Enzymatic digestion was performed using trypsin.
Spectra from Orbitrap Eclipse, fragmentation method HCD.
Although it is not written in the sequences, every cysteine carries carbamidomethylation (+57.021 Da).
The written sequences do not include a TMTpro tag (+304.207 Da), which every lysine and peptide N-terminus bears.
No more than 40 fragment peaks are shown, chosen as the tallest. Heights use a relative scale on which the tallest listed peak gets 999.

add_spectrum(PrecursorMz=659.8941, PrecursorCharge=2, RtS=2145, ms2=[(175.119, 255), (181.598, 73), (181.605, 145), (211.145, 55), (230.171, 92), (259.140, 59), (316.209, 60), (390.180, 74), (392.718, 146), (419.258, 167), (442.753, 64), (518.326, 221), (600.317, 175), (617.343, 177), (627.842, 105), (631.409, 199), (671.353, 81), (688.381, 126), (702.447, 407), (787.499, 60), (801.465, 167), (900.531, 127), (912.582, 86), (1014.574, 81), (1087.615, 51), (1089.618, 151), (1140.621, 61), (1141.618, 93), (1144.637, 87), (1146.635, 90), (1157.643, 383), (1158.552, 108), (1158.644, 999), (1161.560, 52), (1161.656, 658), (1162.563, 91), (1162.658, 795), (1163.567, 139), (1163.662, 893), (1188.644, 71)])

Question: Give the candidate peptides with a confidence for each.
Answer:
* NVIAPLMTR	99%

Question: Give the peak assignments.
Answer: 175.119 [y1+]; 617.343 [y5+]; 688.381 [y6+]; 801.465 [y7+]; 900.531 [y8+]; 419.258 [b1+]; 518.326 [b2+]; 631.409 [b3+]; 702.447 [b4+]; 912.582 [b6+]; 259.140 [y2-NH3+]; 390.180 [y3-NH3+]; 600.317 [y5-NH3+]; 671.353 [y6-NH3+]